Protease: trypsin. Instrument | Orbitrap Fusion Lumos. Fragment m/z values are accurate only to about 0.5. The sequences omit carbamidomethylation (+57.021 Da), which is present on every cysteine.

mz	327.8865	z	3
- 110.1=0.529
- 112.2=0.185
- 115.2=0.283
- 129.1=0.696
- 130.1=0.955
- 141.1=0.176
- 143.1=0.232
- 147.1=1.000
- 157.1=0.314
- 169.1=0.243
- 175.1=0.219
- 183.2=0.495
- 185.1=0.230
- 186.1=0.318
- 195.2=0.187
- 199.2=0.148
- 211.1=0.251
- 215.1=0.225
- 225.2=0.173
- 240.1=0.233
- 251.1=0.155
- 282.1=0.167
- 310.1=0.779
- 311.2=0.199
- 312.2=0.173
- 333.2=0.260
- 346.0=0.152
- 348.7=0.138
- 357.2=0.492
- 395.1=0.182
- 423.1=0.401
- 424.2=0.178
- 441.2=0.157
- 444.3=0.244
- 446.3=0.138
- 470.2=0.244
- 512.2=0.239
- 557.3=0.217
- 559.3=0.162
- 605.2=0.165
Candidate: KQPIAAILK (prob. 0.80); or something else (prob. 0.20)
Interpreted peaks: 147.1: y1, 444.3: y4, 240.1: b2-NH3, 129.1: y1-H2O or b2^2